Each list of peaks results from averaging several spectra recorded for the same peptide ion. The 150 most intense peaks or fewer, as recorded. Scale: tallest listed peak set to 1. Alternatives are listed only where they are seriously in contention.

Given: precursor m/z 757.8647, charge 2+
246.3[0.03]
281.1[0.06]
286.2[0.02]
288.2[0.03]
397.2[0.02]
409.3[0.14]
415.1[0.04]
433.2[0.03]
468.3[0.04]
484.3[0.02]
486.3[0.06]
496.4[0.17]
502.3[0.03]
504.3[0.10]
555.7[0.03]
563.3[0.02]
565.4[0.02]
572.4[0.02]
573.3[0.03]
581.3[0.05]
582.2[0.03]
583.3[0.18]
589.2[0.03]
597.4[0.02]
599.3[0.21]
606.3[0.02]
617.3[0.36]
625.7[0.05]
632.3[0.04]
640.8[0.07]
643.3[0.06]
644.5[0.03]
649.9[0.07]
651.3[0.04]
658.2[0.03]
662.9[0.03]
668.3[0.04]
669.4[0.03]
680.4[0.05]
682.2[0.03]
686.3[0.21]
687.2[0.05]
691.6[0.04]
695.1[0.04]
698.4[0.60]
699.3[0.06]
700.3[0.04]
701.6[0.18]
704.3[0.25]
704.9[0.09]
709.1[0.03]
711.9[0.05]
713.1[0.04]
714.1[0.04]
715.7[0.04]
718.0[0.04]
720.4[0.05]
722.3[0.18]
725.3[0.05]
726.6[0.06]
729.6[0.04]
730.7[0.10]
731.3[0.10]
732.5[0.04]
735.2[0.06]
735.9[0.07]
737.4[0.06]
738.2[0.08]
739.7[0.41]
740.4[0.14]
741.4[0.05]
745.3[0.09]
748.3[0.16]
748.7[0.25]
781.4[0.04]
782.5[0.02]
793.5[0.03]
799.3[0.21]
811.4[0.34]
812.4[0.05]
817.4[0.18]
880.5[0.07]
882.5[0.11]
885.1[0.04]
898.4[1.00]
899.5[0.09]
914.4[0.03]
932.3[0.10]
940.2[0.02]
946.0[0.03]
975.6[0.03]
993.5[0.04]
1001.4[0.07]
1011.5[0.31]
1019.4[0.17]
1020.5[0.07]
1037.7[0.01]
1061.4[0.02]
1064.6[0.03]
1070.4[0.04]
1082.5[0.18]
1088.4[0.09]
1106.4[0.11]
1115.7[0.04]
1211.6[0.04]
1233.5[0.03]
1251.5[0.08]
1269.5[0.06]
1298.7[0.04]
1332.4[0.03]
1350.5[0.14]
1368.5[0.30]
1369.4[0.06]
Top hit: DTSEALSLDSSYVK
Chance of being right: 99%
Share of listed intensity explained: 63%
Bonds covered: 12 of 13
From protein: Probable mitochondrial import receptor subunit tom70 (tom70, O14217)
Taxon: Schizosaccharomyces pombe
Labelled peaks: y2 at 246.3, b3-H2O at 286.2, y3 at 409.3, b4-H2O at 415.1, b4 at 433.2, y4 at 496.4, b5 at 504.3, y5 at 583.3, a6 at 589.2, b6-H2O at 599.3, b6 at 617.3, y6-H2O at 680.4, b7-H2O at 686.3, b7-H2O isotope at 687.2, y6 at 698.4, y6 isotope at 699.3, b7 at 704.3, prec-H2O++ at 748.7, b8-H2O at 799.3, y7 at 811.4, y7 isotope at 812.4, b8 at 817.4, y8-H2O at 880.5, y8 at 898.4, y8 isotope at 899.5, b9-H2O at 914.4, b9 at 932.3, y9-H2O at 993.5, b10-H2O at 1001.4, y9 at 1011.5, b10 at 1019.4, b10 isotope at 1020.5, y10-H2O at 1064.6, y10 at 1082.5, b11-H2O at 1088.4, b11 at 1106.4, y11 at 1211.6, b12-H2O at 1251.5, b12 at 1269.5, y12 at 1298.7, b13-H2O at 1350.5, b13 at 1368.5, b13 isotope at 1369.4

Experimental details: The sample originates from Schizosaccharomyces pombe. Ions fragmented via CID. MS2 resolution: low (0.5 m/z tolerance).